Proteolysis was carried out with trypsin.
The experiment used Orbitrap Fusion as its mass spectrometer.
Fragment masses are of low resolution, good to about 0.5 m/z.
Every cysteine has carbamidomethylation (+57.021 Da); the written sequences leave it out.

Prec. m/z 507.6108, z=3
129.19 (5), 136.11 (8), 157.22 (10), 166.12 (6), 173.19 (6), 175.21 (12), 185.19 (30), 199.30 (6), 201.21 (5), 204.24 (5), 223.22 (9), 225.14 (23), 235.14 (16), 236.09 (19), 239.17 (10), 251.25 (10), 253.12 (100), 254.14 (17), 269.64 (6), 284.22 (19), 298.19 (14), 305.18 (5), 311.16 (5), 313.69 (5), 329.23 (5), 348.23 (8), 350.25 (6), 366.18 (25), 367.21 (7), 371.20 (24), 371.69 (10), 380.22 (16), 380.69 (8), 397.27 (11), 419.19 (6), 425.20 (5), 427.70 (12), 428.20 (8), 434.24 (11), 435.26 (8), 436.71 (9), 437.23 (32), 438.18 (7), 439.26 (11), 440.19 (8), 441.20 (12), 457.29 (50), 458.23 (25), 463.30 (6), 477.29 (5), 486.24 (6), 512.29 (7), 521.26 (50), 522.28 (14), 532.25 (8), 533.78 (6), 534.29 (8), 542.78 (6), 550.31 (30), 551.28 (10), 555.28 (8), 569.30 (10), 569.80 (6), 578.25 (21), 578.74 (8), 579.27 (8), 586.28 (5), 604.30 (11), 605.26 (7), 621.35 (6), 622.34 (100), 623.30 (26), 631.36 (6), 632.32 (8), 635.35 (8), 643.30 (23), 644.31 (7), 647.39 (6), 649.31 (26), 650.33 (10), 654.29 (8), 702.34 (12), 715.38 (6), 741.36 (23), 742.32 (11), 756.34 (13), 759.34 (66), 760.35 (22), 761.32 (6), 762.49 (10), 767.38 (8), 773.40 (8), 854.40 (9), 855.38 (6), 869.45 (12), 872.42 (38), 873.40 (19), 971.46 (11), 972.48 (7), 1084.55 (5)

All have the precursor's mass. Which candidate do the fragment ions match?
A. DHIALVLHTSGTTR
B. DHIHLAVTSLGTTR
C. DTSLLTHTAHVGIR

DHIALVLHTSGTTR, option A.

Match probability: 99%
Labelled peaks:
- y1, 175.21
- a2, 225.14
- b2-H2O, 235.14
- b2, 253.12
- b3-H2O, 348.23
- b3, 366.18
- b3 13C, 367.21
- y7²⁺, 380.22
- b4-H2O, 419.19
- y4, 434.24
- y8²⁺, 436.71
- b4, 437.23
- b4 13C, 438.18
- y9²⁺, 486.24
- y5, 521.26
- y5 13C, 522.28
- b5-H2O, 532.25
- y10²⁺, 542.78
- b5, 550.31
- b5 13C, 551.28
- y11²⁺, 578.25
- y6-H2O, 604.30
- a6, 621.35
- y6, 622.34
- b6-H2O, 631.36
- b6, 649.31
- b6 13C, 650.33
- y7-H2O, 741.36
- y7-H2O 13C, 742.32
- y7, 759.34
- y7 13C, 760.35
- b7, 762.49
- y8, 872.42
- y8 13C, 873.40
- y9, 971.46
- y9 13C, 972.48
- y10, 1084.55